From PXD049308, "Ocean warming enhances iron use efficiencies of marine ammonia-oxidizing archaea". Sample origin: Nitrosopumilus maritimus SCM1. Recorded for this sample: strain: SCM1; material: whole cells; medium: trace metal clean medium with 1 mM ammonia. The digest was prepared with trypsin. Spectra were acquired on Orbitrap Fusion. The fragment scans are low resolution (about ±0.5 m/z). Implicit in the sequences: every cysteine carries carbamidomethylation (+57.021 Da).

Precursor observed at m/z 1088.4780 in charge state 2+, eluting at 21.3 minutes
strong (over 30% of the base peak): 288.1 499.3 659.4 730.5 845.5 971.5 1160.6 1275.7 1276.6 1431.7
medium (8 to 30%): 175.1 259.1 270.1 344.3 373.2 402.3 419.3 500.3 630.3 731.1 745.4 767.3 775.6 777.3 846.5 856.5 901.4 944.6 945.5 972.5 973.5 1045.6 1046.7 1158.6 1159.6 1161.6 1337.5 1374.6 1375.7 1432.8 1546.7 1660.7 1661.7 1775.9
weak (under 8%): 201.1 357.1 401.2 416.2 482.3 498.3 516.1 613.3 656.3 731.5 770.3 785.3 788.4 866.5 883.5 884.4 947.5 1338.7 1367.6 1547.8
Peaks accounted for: 175.1 is y1, 270.1 is b3-H2O, 288.1 is b3, 373.2 is a4, 401.2 is b4, 402.3 is y3, 482.3 is y4-NH3, 498.3 is b5-H2O, 499.3 is y4, 500.3 is y4 isotope, 613.3 is b6-NH3, 630.3 is b6, 659.4 is y5, 730.5 is y6, 745.4 is b7, 785.3 is b8-NH3, 845.5 is y7, 846.5 is y7 isotope, 883.5 is b9-H2O, 901.4 is b9, 944.6 is y8, 945.5 is y8 isotope, 1045.6 is y9, 1046.7 is y9 isotope, 1160.6 is y10, 1161.6 is y10 isotope, 1275.7 is y11, 1276.6 is y11 isotope, 1374.6 is y12, 1375.7 is y12 isotope, 1431.7 is y13, 1432.8 is y13 isotope, 1546.7 is y14, 1547.8 is y14 isotope, 1660.7 is y15 or b16-NH3, 1775.9 is y16
Assignment: ATDLDNDGVDDTVDACPNLR [98%]
PTMs: only the fixed ones | Molecular formula: C86H138N26O38S | Precursor mass error: +1.3 ppm | Intensity explained: 74% | Cleavages seen: 15 of 19 | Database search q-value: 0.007 | Protein's organism: Nitrosopumilus maritimus | Observed mass: 2174.941 Da | Termini: one end was not made by the enzyme | Order not shown by the fragments: A1-D3, D5-N6, N18-L19